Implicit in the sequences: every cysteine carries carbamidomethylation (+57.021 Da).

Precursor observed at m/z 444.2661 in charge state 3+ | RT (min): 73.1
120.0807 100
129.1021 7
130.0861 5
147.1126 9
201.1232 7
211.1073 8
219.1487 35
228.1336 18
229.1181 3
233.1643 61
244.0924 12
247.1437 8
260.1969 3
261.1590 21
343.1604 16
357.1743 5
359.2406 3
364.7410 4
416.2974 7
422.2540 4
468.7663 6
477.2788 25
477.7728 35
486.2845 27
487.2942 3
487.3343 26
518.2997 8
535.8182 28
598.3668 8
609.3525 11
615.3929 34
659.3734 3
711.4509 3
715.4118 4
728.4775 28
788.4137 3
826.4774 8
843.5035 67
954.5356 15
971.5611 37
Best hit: LFVQDLQARIK
Match probability: 99%
Other contenders: nothing close
Mods: none | Formula: C61H103N17O16 | Explained intensity: 95% | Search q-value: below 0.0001 | Protein match: Kinesin-like protein (LOC113504608, A0A7E5WR31) | Position in protein: 805-815 | Taxon: Trichoplusia ni | Observed mass: 1329.776 Da | Order not shown by the fragments: none
What each peak is:
147.1126	y1 +K
260.1969	y2 +I
416.2974	y3 +R
487.3343	y4 +A
615.3929	y5 +Q
728.4775	y6 +L
364.7410	y6++
843.5035	y7 +D
422.2540	y7++
971.5611	y8 +Q
486.2845	y8++
535.8182	y9++ +V
609.3525	y10++ +F
261.1590	b2 +LF
129.1021	y1-H2O
130.0861	y1-NH3
598.3668	y5-NH3
711.4509	y6-NH3
826.4774	y7-NH3
954.5356	y8-NH3
477.2788	y8-H2O++
477.7728	y8-NH3++
233.1643	a2
201.1232	int(DL-CO)
219.1487	int(FV-CO)
228.1336	int(VQ)
229.1181	int(DL)
244.0924	int(QD)
247.1437	int(FV)
343.1604	int(VQD)
357.1743	int(QDL)
120.0807	immonium F

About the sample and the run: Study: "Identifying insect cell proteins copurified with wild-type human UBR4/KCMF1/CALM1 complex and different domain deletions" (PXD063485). The sample was taken from Trichoplusia ni. The sample: strain: High Five cells; material: purified recombinant human UBR4/KCMF1/CALM1 complex with copurified insect proteins; extract: HisTrap affinity and size-exclusion purification. Digestion: trypsin. Fragmentation by HCD; spectra measured on Orbitrap Exploris 480.